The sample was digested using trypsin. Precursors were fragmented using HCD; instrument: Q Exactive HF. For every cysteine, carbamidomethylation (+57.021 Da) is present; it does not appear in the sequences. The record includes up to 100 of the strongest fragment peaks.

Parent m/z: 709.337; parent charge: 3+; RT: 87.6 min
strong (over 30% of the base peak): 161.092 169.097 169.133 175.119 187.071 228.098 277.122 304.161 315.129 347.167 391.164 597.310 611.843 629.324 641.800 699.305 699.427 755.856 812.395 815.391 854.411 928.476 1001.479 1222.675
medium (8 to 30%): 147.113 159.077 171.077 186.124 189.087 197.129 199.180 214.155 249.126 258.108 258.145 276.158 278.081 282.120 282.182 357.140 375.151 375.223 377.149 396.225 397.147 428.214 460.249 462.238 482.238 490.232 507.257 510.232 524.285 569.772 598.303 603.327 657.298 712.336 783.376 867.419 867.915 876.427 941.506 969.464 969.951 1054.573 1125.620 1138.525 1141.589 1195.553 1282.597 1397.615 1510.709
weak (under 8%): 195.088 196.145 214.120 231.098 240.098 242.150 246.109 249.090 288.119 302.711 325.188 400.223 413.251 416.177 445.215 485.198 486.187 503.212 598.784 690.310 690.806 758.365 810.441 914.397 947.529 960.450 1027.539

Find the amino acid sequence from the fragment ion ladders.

From precursor m/z 709.337 and charge 3+, the neutral mass comes to 2124.989 Da.

From the C-terminus, the y series, with water plus one proton (19.018) as its origin:
y1 175.119: +156.101 = R
y3 347.167: +172.048 = a gap that fits D + G (order open)
y4 460.249: +113.082 = L/I
y5 597.310: +137.061 = H
y6 712.336: +115.026 = D
y7 783.376: +71.040 = A
y8 854.411: +71.035 = A
y9 1001.479: +147.068 = F
y11 1195.553: +194.074 = a gap that fits G + H (order open)
y12 1282.597: +87.044 = S
y13 1397.615: +115.018 = D
y14 1510.709: +113.094 = L/I
Final y -> MH+: 615.29 = a gap of unknown composition

Starting from a proton (1.007), the b series reads from the N-terminus:
b2 189.087: +188.080 = a gap that fits G + M, or S + T (order open)
b3 246.109: +57.022 = G
b4 375.151: +129.042 = E
b5 503.212: +128.061 = Q

b 503.212 plus y 1510.709 differs from the neutral mass plus two protons by 113.08 = L/I

Reading, N- to C-terminus: <gap 188.080>GEQLLDS<gap 194.074>FAADHL<gap 172.048>R (unresolved stretches are given as masses). Mass does not tell L from I, so L stands for either.

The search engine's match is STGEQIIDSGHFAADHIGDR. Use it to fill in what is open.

188.080 = ST (calculated 188.080)
194.074 = GH (calculated 194.080)
172.048 = GD (calculated 172.048)
Peptide mass: 2124.982 Da (calculated).

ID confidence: high, 99%
Interpreted peaks: 175.119 -> y1; 347.167 -> y3; 460.249 -> y4; 597.310 -> y5; 712.336 -> y6; 783.376 -> y7; 854.411 -> y8; 1001.479 -> y9; 569.772 -> y10++; 1195.553 -> y11; 1282.597 -> y12; 641.800 -> y12++; 1397.615 -> y13; 699.305 -> y13++; 1510.709 -> y14; 755.856 -> y14++; 812.395 -> y15++; 876.427 -> y16++; 969.464 -> y18++; 189.087 -> b2; 246.109 -> b3; 375.151 -> b4; 503.212 -> b5; 690.310 -> y13-H2O++; 690.806 -> y13-NH3++; 867.419 -> y16-H2O++; 867.915 -> y16-NH3++; 960.450 -> y18-H2O++; 171.077 -> b2-H2O; 228.098 -> b3-H2O; 357.140 -> b4-H2O; 485.198 -> b5-H2O; 486.187 -> b5-NH3; 161.092 -> a2; 159.077 -> int. TG; 187.071 -> int. GE; 195.088 -> int. GH; 214.155 -> int. QI-CO; 240.098 -> int. EQ-H2O; 242.150 -> int. QI; 258.108 -> int. EQ; 282.120 -> int. SGH; 288.119 -> int. TGE; 315.129 -> int. GEQ; 397.147 -> int. DSGH; 416.177 -> int. TGEQ; 428.214 -> int. GEQI